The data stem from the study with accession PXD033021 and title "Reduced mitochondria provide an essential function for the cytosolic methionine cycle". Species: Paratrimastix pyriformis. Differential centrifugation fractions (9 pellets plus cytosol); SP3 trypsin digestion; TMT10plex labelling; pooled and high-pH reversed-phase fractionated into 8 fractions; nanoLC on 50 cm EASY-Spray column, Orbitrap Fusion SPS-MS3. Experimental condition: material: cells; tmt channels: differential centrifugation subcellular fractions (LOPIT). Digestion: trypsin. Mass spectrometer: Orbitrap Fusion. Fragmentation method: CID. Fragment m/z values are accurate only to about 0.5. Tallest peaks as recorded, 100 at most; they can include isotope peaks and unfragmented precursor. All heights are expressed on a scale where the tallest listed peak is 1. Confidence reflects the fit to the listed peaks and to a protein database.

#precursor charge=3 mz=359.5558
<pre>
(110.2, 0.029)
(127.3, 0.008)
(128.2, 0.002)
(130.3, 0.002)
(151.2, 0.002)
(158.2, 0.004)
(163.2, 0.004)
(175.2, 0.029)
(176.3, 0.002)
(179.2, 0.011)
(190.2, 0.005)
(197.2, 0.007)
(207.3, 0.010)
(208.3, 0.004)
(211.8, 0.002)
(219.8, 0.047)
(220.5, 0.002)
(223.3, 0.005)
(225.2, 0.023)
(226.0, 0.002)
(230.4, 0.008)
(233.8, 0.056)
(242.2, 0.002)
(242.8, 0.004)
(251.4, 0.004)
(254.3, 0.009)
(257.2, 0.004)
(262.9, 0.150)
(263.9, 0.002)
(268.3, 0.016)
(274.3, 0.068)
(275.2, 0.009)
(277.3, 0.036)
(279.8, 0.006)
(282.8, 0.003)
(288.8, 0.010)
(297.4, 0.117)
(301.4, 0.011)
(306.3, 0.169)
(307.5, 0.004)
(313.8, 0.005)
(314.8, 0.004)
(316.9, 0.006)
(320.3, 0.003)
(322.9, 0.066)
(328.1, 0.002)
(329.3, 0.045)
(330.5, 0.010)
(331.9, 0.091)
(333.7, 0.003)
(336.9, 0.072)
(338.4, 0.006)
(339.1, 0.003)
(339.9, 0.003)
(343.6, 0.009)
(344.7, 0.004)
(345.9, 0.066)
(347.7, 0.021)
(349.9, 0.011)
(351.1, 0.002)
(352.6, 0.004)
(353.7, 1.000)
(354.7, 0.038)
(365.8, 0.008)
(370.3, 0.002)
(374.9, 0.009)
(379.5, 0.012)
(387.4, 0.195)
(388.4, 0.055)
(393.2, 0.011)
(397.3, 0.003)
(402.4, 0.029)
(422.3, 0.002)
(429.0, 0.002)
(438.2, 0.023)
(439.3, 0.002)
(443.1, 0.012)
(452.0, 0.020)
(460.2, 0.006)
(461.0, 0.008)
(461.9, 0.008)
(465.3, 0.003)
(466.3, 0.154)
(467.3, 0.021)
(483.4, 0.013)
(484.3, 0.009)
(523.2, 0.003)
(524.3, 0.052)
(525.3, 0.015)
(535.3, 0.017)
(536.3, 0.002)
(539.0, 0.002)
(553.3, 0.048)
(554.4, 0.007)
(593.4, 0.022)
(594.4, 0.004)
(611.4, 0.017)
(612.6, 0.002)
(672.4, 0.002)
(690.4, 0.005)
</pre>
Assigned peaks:
175.2 y1
233.8 y4^2
297.4 b4-18^2 or y6^2
306.3 b4^2
353.7 p-18^3
466.3 y4
467.3 y4 M+1
593.4 b4-18
Putative IDs:
1) [+229.1629]-RPAGPPPR | 95%
Modified residues: a TMT 6/10/11-plex tag on the N-terminus
Matched intensity: 49%
Bonds covered: 2 of 7